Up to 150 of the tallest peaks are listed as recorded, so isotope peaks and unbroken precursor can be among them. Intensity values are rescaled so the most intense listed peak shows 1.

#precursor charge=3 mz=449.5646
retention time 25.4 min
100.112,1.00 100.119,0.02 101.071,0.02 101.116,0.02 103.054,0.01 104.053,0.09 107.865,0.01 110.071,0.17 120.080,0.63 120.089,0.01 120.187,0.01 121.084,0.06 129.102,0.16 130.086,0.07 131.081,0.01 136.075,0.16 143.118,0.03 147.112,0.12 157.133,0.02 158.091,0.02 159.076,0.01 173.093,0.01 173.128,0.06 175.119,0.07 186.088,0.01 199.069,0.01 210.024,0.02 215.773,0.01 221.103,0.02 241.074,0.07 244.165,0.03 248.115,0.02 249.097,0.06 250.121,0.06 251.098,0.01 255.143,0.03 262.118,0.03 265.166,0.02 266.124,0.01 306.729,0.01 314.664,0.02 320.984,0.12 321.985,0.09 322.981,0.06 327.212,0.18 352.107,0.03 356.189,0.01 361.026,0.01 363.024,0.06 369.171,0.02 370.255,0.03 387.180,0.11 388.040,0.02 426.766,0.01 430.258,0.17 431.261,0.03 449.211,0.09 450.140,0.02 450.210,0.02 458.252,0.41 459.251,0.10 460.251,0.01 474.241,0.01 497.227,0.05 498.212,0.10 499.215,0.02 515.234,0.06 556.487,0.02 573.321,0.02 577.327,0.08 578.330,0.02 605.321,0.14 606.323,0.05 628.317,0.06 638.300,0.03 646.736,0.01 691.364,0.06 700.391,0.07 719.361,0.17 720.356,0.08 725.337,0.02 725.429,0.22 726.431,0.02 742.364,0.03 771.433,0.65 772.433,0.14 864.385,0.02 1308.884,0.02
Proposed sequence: RLGMFNIQHCK (very strong, 99%)
Theoretical neutral mass: 1345.6747 Da
Share of listed intensity explained: 46%
Bond coverage: 8 of 10
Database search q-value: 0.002
Measured neutral mass: 1345.672 Da
Assigned peaks:
ion	m/z
Q immonium	101.071
M immonium	104.053
H immonium	110.071
F immonium	120.080
F immonium iso1	121.084
y1-H2O	129.102
y1-NH3	130.086
y1	147.112
y2	250.121
y5²⁺	314.664
b3	327.212
int(NIQ)	356.189
y3-H2O	369.171
y3	387.180
a4	430.258
a4 iso1	431.261
b4	458.252
y4-H2O	497.227
y4-NH3	498.212
y4-NH3 iso1	499.215
y4	515.234
a5	577.327
a5 iso1	578.330
b5	605.321
b5 iso1	606.323
y5	628.317
a6	691.364
b6	719.361
y6-NH3	725.337
y6	742.364

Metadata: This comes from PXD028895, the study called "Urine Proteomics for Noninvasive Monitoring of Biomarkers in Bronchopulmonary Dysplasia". Sampled organism(s): Homo sapiens. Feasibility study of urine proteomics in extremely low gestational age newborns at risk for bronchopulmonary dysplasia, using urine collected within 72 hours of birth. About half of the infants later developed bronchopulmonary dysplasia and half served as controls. 50 µL urine processed by MStern Blotting (PVDF membrane-based 96-well digestion); LC-MS/MS on Q Exactive with data-dependent acquisition. Cleavage enzyme: trypsin. MS instrument: Q Exactive | fragmentation: HCD.